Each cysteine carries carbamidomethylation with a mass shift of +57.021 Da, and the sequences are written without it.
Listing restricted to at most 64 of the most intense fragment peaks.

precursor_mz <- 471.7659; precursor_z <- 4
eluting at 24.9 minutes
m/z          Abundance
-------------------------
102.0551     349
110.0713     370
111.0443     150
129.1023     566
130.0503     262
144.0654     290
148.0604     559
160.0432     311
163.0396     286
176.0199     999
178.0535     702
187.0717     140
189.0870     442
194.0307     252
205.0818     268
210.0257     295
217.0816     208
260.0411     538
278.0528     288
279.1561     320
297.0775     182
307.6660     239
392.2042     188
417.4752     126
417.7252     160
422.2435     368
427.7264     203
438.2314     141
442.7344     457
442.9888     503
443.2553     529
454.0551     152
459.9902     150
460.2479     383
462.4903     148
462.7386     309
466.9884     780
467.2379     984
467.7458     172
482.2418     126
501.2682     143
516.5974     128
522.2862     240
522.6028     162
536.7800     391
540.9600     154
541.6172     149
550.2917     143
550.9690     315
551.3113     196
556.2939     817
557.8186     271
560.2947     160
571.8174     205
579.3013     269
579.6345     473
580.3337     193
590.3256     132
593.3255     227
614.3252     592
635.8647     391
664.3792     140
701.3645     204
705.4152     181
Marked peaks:
ion	m/z
imm(E)	102.06
y2-H2O	187.07
a2	189.09
y2	205.08
b2	217.08
y5^2+	279.16
y6^2+	307.67
b12^3+	443.26
y4	460.25
b9^2+	522.29
b10^2+	571.82
y6	614.33
b11^2+	635.86
b12^2+	664.38
Candidates:
#1 DTSRSIIRNVKGPVREG (prob. 0.90)
Modified residues: none | Chemical formula: C78H138N28O26 | Monoisotopic mass: 1883.0337 Da | Error: +0.4 ppm | Cleavages seen: 7 of 16 | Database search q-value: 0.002 | Protein's organism: Homo sapiens | Neutral mass: 1883.034 Da | Order not shown by the fragments: D1-T2, S3-N9, V14-R15, E16-G17

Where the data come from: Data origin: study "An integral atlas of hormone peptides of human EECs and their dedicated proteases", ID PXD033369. Sample from Homo sapiens. Lysates: urea lysis, methanol/chloroform peptide extraction; supernatants acidified. Reduction/alkylation, Oasis HLB SPE. Nano-LC C18 (Poroshell 50 cm), 95 min gradient, Orbitrap Exploris 480 DDA, stepped HCD. No enzymatic digestion preceded the measurement of these peptides. The data come from Orbitrap Exploris 480.